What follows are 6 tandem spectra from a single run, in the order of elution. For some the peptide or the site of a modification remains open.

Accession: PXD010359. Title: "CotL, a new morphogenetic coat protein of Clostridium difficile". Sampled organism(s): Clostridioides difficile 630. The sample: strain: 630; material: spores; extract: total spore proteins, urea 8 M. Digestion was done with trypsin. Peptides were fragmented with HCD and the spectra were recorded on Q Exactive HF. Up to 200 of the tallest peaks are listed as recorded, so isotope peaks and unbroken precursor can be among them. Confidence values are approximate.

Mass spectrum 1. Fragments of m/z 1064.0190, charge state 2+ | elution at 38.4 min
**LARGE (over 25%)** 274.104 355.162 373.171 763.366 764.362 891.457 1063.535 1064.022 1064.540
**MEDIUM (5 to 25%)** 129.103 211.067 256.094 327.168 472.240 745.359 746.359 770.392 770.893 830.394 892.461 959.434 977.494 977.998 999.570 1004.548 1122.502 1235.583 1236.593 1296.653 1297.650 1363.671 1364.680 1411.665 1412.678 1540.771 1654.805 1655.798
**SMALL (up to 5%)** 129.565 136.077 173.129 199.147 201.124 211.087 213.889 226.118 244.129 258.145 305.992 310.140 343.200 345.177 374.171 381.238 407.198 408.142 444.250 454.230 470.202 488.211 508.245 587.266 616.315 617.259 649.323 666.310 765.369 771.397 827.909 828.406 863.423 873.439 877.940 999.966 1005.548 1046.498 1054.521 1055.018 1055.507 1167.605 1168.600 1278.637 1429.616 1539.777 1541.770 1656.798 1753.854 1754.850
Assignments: 129.103 y1-H2O, 136.077 Y immonium, 173.129 internal TV-CO, 201.124 internal TV, 244.129 internal DK, 256.094 b3-H2O, 258.145 y2-H2O, 274.104 b3, 343.200 internal VDK, 345.177 a4, 355.162 b4-H2O, 373.171 b4, 374.171 b4 13C, 407.198 y3, 408.142 internal DEY, 454.230 b5-H2O, 472.240 b5, 508.245 y4, 587.266 b6, 617.259 internal PGTTME, 666.310 y6, 745.359 y7-H2O, 746.359 y7-H2O 13C, 763.366 y7, 770.392 y13++, 770.893 y13++ 13C, 771.397 y13++ 13C2, 827.909 y14++, 828.406 y14++ 13C, 830.394 b8, 873.439 y8-H2O, 891.457 y8, 892.461 y8 13C, 959.434 b9, 977.494 y17++, 977.998 y17++ 13C, 1004.548 y9, 1005.548 y9 13C, 1054.521 p-H2O++, 1055.018 p-H2O++ 13C, 1122.502 b10, 1167.605 y10, 1168.600 y10 13C, 1235.583 b11, 1236.593 b11 13C, 1278.637 y11-H2O, 1296.653 y11, 1297.650 y11 13C, 1363.671 b12, 1364.680 b12 13C, 1411.665 y12, 1412.678 y12 13C, 1539.777 y13, 1540.771 y13 13C, 1541.770 y13 13C2, 1654.805 y14, 1655.798 y14 13C, 1656.798 y14 13C2, 1753.854 y15, 1754.850 y15 13C
Proposed peptide: GDTVVDKDEYIKPGTTMEK as its M+1 isotope [99%]

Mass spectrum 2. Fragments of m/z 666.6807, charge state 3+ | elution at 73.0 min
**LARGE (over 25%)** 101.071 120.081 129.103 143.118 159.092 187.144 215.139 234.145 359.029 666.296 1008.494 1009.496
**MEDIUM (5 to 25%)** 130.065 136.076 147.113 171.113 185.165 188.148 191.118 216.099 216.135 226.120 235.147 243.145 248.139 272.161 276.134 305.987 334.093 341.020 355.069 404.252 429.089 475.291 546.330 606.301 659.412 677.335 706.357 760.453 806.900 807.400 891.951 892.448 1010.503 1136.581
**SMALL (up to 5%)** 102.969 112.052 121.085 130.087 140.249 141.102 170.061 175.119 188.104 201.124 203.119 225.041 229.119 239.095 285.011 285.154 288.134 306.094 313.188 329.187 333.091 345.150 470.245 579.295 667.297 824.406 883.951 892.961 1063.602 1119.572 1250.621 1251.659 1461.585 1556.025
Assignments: 120.081 F immonium, 121.085 F immonium 13C, 175.119 y1, 187.144 a2, 188.148 a2 13C, 215.139 b2, 272.161 b3, 285.154 internal GLN, 313.188 internal KPS, 606.301 y5, 677.335 y6, 806.900 y14++, 807.400 y14++ 13C, 824.406 y7, 891.951 y16++, 892.448 y16++ 13C, 1008.494 y9, 1009.496 y9 13C, 1010.503 y9 13C2, 1119.572 y10-NH3, 1136.581 y10, 1250.621 y11
Proposed peptide: TLGLNTFNKPSFAC(cam)LASR as its M+1 isotope [98%]

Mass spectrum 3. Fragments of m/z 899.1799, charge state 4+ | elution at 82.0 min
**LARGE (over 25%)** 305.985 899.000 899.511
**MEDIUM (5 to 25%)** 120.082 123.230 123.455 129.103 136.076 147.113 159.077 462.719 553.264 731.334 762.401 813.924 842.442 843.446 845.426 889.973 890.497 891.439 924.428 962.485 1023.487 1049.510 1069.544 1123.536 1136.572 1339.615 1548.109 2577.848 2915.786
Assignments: 129.103 y1-H2O, 136.076 Y immonium, 147.113 y1, 462.719 b9++, 553.264 b11-NH3++, 762.401 y7, 891.439 y8, 924.428 b9, 962.485 y9, 1023.487 b10, 1049.510 y10
Proposed peptide: GHITNSANEVVAEATEKYENSADLSAEANSITEK as its M+1 isotope [55%]

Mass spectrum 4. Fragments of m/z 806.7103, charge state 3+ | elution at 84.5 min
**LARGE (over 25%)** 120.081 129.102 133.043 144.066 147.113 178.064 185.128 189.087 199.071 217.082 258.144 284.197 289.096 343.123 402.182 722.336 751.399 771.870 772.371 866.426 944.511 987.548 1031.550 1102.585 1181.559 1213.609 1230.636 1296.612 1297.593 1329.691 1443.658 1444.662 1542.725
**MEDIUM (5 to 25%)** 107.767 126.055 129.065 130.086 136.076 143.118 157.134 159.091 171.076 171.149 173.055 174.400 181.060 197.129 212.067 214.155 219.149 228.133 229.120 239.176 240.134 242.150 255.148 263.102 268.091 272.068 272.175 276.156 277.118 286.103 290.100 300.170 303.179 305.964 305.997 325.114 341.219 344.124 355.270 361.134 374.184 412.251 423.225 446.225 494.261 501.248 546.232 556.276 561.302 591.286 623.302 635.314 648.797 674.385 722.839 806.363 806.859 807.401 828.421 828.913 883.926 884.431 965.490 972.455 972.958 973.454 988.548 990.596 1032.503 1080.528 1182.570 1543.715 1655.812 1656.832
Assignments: 120.081 F immonium, 129.102 y1-H2O, 130.086 y1-NH3, 133.043 C(cam) immonium, 147.113 y1, 189.087 a2, 199.071 b2-H2O, 214.155 internal QI-CO, 217.082 b2, 242.150 internal QI, 258.144 y2-H2O, 263.102 internal FD, 276.156 y2, 277.118 internal FE, 286.103 b3-H2O, 289.096 internal C(cam)Q, 290.100 internal C(cam)Q 13C, 341.219 internal QIV, 343.123 b4-H2O, 344.124 b4-H2O 13C, 361.134 b4, 402.182 internal LC(cam)Q, 423.225 y3, 494.261 y4, 501.248 internal C(cam)QIV, 591.286 y10++, 623.302 y5, 648.797 y11++, 722.336 y12++, 722.839 y12++ 13C, 751.399 y6, 771.870 y13++, 772.371 y13++ 13C, 828.421 y14++, 866.426 y7, 883.926 y15-NH3++, 884.431 y15-NH3++ 13C, 965.490 y8, 972.455 y16++, 972.958 y16++ 13C, 973.454 y16++ 13C2, 1080.528 y9, 1181.559 y10, 1182.570 y10 13C, 1443.658 y12, 1444.662 y12 13C, 1542.725 y13, 1655.812 y14
Proposed peptide: DTSGLC(cam)QIVFDTDVDKEAFEK as its M+1 isotope [99%]

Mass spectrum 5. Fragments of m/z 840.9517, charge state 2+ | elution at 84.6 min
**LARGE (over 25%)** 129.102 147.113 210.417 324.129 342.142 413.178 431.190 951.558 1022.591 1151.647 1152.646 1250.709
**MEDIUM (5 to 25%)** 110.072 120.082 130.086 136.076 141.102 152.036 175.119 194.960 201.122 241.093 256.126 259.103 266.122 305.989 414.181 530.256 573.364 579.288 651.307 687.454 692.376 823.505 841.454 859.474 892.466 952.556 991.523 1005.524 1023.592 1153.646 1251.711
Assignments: 110.072 H immonium, 129.102 y1-H2O, 130.086 y1-NH3, 147.113 y1, 241.093 b3-H2O, 259.103 b3, 342.142 b4-H2O, 413.178 b5-H2O, 414.181 b5-H2O 13C, 431.190 b5, 530.256 b6, 573.364 y5, 823.505 y7, 951.558 y9, 952.556 y9 13C, 1022.591 y10, 1023.592 y10 13C, 1151.647 y11, 1152.646 y11 13C, 1153.646 y11 13C2, 1250.709 y12, 1251.711 y12 13C
Proposed peptide: (carb)-GGTTAVEAGAHIAELIK [85%]

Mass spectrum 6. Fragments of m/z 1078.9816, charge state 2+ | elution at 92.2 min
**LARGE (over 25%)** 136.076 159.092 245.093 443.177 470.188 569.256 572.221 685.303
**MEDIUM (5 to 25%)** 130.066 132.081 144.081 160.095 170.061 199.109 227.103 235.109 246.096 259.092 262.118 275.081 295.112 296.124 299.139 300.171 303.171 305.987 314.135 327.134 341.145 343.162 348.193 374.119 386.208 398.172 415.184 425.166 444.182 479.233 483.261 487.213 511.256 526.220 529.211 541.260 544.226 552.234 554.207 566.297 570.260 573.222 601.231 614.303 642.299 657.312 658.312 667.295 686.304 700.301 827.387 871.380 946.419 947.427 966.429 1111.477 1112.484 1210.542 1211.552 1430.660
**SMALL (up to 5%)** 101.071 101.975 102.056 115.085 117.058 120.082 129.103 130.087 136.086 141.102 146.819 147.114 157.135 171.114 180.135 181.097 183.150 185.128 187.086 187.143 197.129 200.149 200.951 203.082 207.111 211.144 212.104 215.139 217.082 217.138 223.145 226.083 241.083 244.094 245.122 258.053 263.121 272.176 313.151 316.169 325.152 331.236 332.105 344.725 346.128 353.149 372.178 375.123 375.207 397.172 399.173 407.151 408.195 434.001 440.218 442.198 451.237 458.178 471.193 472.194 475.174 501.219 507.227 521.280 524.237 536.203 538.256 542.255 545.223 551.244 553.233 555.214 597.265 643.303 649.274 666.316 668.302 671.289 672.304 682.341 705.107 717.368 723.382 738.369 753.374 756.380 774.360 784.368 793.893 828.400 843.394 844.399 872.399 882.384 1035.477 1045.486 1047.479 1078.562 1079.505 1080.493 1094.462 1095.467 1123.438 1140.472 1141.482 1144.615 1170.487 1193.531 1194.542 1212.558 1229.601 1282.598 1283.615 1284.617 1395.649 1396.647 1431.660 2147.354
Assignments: 102.056 E immonium, 136.076 Y immonium, 157.135 a2, 159.092 W immonium, 160.095 W immonium 13C, 185.128 b2, 262.118 y2, 263.121 y2 13C, 296.124 internal PTD-H2O, 314.135 internal PTD, 325.152 internal NEV-H2O, 341.145 internal PEN, 343.162 internal NEV, 346.128 internal TDE, 348.193 b3, 372.178 internal EEL, 374.119 internal DEE, 375.123 internal DEE 13C, 375.207 y3, 398.172 internal AYY, 399.173 internal AYY 13C, 440.218 internal NEVP, 443.177 internal PTDE, 444.182 internal PTDE 13C, 458.178 internal YYM, 470.188 internal PENE, 471.193 internal PENE 13C, 472.194 internal PENE 13C2, 483.261 a4, 511.256 b4, 529.211 internal AYYM, 569.256 internal PENEV, 570.260 internal PENEV 13C, 572.221 internal PTDEE, 573.222 internal PTDEE 13C, 614.303 a5, 642.299 b5, 643.303 b5 13C, 685.303 internal PTDEEL, 686.304 internal PTDEEL 13C, 946.419 y8, 947.427 y8 13C, 1045.486 y9, 1094.462 b9-NH3, 1095.467 b9-NH3 13C, 1111.477 b9, 1112.484 b9 13C, 1193.531 b10-NH3, 1194.542 b10-NH3 13C, 1210.542 b10, 1211.552 b10 13C, 1212.558 b10 13C2
Proposed peptide: IAYYMPENEVPTDEELWG as its M+1 isotope [80%]